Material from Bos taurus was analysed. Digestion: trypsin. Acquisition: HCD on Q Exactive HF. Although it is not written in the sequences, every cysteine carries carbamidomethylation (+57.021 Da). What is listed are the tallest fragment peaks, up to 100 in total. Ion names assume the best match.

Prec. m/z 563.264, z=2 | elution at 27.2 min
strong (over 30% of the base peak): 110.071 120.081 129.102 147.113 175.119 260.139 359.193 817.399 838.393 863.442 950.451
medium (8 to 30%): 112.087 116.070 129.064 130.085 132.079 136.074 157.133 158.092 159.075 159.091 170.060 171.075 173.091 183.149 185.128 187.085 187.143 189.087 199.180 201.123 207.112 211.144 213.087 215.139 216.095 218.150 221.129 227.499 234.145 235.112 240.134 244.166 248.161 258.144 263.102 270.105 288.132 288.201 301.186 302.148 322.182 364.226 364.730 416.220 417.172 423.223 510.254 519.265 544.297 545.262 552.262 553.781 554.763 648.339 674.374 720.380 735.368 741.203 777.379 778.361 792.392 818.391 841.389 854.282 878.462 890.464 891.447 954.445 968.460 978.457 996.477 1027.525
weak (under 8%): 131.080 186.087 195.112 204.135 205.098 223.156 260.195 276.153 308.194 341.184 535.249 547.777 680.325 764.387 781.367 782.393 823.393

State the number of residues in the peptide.
Length: 9 residues.

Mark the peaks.
y1 +K (147.113), y2 +E (276.153), y3 +F (423.223), y4 +E (552.262), y5 +Q (680.325), y6 +T (781.367), y7 +G (838.393), b2 +TW (288.132), y1-18 (129.102), y1-17 (130.085), y2-18 (258.144), y4-17 (535.249), a2 (260.139), F immonium (120.081), W immonium (159.091)

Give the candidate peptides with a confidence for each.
{"TWGTQEFEK": "near certain, 99%"}